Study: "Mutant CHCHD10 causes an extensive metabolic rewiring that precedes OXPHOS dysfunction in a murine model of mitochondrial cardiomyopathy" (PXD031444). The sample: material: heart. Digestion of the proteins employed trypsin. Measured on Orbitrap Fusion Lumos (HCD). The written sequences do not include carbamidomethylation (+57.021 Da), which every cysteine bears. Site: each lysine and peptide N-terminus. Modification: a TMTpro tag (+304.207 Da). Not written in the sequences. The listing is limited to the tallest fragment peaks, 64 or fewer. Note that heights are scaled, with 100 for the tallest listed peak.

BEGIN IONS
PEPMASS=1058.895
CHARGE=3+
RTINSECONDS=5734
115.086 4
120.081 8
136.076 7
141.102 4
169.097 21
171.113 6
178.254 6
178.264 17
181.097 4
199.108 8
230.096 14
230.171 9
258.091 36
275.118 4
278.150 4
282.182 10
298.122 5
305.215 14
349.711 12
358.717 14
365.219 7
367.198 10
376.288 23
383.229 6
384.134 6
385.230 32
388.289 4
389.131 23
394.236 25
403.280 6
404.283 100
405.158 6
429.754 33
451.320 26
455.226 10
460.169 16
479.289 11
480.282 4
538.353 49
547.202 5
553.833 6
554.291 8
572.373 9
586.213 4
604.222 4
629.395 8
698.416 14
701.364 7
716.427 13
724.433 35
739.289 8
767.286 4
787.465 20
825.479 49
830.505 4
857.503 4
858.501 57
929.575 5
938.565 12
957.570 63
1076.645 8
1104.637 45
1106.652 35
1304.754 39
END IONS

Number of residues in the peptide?
Peptide length = 25 residues.

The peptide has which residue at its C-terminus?
That is lysine (K).

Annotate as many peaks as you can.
{"y1": 451.320, "y2": 538.353, "y3": 724.433, "y4": 825.479, "y5": 938.565, "y7": 1106.652, "y7(2+)": 553.833, "y9": 1304.754, "b1": 404.283, "b3": 572.373, "b4": 629.395, "b5": 716.427, "b6": 787.465, "b7": 858.501, "b8": 957.570, "b9": 1104.637, "b5-H2O": 698.416, "a1": 376.288, "a7": 830.505, "a8": 929.575, "a9": 1076.645, "int. PA-CO": 141.102, "int. PA": 169.097, "int. AV": 171.113, "int. PT-H2O": 181.097, "int. PT": 199.108, "int. PC-CO": 230.096, "int. PC": 258.091, "int. PAI": 282.182, "int. PTPA": 367.198, "int. TPAI": 383.229, "int. PCM": 389.131, "int. FPC": 405.158, "int. PAGSAA": 455.226, "int. PCMA": 460.169, "int. PTPAI": 480.282, "int. PCMAS": 547.202, "int. PCMASG": 604.222, "F immonium": 120.081, "Y immonium": 136.076, "whole tag": 305.215}

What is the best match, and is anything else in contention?
VPAGSAAVFPCMASGYPTPAITWSK (almost certain)

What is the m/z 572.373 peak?
m/z 572.373 represents b3, namely the first 3 residues (VPA), charge 1+.

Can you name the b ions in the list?
b1, b3, b4, b5, b6, b7, b8 and b9.

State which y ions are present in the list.
y1, y2, y3, y4, y5, y7 and y9.

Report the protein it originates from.
Basement membrane-specific heparan sulfate proteoglycan core protein (Hspg2, Q05793), residues 2907 to 2931.